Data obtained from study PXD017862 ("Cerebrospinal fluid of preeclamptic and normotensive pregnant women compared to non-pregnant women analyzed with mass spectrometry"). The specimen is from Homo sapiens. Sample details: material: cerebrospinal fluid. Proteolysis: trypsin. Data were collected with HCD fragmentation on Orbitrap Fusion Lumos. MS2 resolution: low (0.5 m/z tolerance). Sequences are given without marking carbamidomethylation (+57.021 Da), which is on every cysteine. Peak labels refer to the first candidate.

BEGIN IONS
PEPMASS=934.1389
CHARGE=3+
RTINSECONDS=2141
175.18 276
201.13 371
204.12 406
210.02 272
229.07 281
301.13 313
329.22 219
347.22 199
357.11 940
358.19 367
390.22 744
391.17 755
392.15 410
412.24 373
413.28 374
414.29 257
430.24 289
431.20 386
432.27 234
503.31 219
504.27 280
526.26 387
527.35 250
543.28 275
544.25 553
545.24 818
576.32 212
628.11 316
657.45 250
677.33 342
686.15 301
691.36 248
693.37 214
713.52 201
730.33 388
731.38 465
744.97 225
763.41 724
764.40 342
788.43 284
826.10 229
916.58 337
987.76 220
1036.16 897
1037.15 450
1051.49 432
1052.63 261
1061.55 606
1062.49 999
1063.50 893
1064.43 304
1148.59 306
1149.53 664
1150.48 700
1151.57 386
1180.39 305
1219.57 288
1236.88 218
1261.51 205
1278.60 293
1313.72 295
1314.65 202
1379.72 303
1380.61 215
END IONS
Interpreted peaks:
| m/z | ion |
|---|---|
| 1036.16 | y18++ |
| 763.41 | y7 |
| 1150.48 | y10 |
| 1051.49 | y9 or b10 |
| 730.33 | b7 |
| 526.26 | b10++ or y9++ |
| 1151.57 | y10 isotope |
| 764.40 | y7 isotope |
| 1180.39 | y20++ |
| 1313.72 | y11 or b24++ |
| 175.18 | y1 |
| 657.45 | y11++ |
| 691.36 | y18+++ |
| 826.10 | b15++ |
| 987.76 | y17++ |
| 329.22 | b4 |
| 1236.88 | y21++ |
Putative IDs: {"ASGLLCQPHSHSLVYVCKPTFVGSR": "probable, 90%"}
Formula: C123H194N36O35S2 | Calculated mass: 2799.3949 Da | Error: -0.0 ppm | Backbone bonds with an ion: 8 of 24 | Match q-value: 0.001 | Species: Homo sapiens | Precursor neutral mass: 2799.395 Da | Specificity: one end was not made by the enzyme | Stretches of unproven order: A1-L4, C6-Q7, H9-V14, V16-K18, P19-S24